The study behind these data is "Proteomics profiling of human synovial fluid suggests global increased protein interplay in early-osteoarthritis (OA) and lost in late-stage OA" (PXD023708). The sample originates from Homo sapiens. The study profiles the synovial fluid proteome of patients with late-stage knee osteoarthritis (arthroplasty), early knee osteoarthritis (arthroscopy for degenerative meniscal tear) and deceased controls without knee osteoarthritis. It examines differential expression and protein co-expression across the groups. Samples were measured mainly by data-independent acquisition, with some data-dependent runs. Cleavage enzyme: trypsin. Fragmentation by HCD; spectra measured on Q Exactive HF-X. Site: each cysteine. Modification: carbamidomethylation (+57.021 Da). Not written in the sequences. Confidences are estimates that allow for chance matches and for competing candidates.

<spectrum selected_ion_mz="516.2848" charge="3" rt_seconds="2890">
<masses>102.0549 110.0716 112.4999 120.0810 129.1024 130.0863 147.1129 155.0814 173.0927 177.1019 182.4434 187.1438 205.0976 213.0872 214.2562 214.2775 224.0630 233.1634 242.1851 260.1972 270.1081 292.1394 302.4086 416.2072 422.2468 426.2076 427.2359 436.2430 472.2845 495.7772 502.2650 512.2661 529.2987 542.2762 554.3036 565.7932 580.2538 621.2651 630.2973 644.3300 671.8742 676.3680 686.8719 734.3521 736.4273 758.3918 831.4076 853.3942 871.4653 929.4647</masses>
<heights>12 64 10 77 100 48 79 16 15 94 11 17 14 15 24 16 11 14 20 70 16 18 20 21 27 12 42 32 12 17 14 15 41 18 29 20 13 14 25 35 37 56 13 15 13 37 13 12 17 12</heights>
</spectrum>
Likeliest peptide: GFPRGDKLFGPDLK
Conf.: 99%
Mods: none | Formula: C72H111N19O19 | Monoisotopic mass: 1545.8304 Da | Protein: Alpha-2-antiplasmin (SERPINF2, P08697) | Neutral mass: 1545.833 Da | Residues whose order the peaks leave open: G1-F2, P3-D6, G10-D12
Marked peaks:
129.1024  y1-H2O
177.1019  a2
147.1129  y1
120.0810  imm(F)
260.1972  y2
676.3680  y6
130.0863  y1-NH3
427.2359  b8-H2O^2+
529.2987  y5
671.8742  y12^2+
758.3918  b7
644.3300  b12^2+
436.2430  b8^2+
554.3036  int(PRGDK)
630.2973  b6
242.1851  y2-H2O
270.1081  int(GPD)
155.0814  int(GP)
512.2661  y5-NH3
213.0872  int(PD)
205.0976  b2
426.2076  int(PRGD)